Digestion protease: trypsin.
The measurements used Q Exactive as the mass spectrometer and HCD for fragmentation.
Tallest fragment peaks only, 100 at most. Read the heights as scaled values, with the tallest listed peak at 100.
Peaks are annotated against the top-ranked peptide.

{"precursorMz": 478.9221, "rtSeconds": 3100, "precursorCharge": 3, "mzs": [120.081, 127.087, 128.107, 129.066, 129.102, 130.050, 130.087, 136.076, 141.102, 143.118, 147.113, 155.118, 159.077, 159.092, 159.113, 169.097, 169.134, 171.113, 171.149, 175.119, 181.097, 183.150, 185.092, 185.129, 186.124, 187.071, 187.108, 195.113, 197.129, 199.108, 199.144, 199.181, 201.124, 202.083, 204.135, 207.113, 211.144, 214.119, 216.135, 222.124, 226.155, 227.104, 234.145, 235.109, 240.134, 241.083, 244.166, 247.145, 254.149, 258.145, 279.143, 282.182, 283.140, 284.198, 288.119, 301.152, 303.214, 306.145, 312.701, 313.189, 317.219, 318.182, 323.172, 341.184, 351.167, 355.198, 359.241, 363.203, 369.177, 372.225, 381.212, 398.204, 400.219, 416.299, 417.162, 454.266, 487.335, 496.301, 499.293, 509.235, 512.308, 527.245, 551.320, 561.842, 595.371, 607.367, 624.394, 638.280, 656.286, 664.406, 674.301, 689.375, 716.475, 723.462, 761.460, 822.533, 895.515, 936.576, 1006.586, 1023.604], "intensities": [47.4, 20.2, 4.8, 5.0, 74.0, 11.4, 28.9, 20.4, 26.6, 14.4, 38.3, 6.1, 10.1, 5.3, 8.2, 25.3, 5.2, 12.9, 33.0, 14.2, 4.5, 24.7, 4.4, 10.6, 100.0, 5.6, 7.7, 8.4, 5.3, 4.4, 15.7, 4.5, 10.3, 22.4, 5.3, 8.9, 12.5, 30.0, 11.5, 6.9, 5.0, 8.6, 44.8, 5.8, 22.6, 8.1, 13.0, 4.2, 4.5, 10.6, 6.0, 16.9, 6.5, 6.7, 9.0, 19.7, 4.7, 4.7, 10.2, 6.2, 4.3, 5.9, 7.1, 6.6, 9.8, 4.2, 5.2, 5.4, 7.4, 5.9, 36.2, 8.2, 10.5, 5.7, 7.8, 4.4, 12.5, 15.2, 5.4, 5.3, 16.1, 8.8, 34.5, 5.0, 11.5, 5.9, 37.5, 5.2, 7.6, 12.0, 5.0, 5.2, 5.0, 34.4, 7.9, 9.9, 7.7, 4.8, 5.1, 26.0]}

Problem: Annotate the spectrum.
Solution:
y1 147.113
y2 234.145
y3 381.212
y5 551.320
y6 664.406
y7 761.460
b2 258.145
b6 674.301
y1-H2O 129.102
y1-NH3 130.087
y2-H2O 216.135
y3-H2O 363.203
y7-H2O(2+) 372.225
b2-H2O 240.134
b3-H2O 341.184
b4-H2O 398.204
b5-H2O 527.245
b6-H2O 656.286
PLA internal 282.182
LAV internal 284.198
TGE internal 288.119
AVF internal 318.182
TGEE internal 417.162
immonium F 120.081

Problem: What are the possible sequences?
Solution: EKTGEEPLAVFSK
ID confidence: 0.99
Probably mixed in: NVVVSNVVHALRK (3+, m/z 478.96): b2 214.119, y2 303.214, b3 313.189, y3 416.299, y4 487.335, y5 624.394, y6 723.462, y7 822.533, y8 936.576, y9 1023.604